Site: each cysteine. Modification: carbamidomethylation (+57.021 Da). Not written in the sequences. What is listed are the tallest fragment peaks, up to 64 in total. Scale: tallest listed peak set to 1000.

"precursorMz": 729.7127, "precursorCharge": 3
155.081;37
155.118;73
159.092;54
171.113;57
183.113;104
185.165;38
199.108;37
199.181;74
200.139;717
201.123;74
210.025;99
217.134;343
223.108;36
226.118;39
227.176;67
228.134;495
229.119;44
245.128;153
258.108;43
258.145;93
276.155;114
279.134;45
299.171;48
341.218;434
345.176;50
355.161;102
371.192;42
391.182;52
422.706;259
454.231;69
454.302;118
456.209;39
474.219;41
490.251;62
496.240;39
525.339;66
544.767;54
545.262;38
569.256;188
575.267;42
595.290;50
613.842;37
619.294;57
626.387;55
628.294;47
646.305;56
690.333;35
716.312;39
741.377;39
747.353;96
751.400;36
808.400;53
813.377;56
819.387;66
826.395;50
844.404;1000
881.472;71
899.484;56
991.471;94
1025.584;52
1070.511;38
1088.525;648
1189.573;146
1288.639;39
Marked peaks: {"y2 +EK": 276.155, "y3 +D": 391.182, "y4 +V": 490.251, "y5 +E": 619.294, "y6 +A": 690.333, "y7 +G": 747.353, "y8 +P": 844.404, "y8++": 422.706, "y9 +F": 991.471, "y9++": 496.240, "y10 +P": 1088.525, "y10++": 544.767, "y11 +T": 1189.573, "y11++": 595.290, "y12 +V": 1288.639, "b2 +NI": 228.134, "b3 +L": 341.218, "b4 +I": 454.302, "b5 +A": 525.339, "b6 +T": 626.387, "b9 +GSE": 899.484, "y2-H2O": 258.145, "y8-H2O": 826.395, "y10-H2O": 1070.511, "b9-H2O": 881.472, "a2": 200.139, "internal PG": 155.081, "internal TP-CO": 171.113, "internal VT-H2O": 183.113, "internal TP": 199.108, "internal IL-CO": 199.181, "internal VT": 201.123, "internal PF-CO": 217.134, "internal PGA": 226.118, "internal IL": 227.176, "internal EV": 229.119, "internal PF": 245.128, "internal GAE": 258.108, "internal PGAE": 355.161, "internal PGAEV": 454.231, "internal PGAEVD": 569.256}
Proposed sequence: NILIATGSEVTPFPGAEVDEK
How sure: almost certain
Mods: none | Chemical formula: C97H155N23O34 | Theoretical neutral mass: 2186.1107 Da | Matched intensity: 85% | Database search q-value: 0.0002 | Protein match: Dihydrolipoyl dehydrogenase (PLOB_00032688, A0ABN8P1S3) | Protein's organism: Porites lobata | Precursor neutral mass: 2186.116 Da

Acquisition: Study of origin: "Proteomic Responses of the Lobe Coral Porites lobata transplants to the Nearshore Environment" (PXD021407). The sample material stems from Porites lobata. Conditions of this sample: material: coral fragment; extract: host S9 post-mitochondrial protein fraction, tryptic digest. Cleaved with trypsin. MS/MS on Q Exactive, fragmentation by HCD.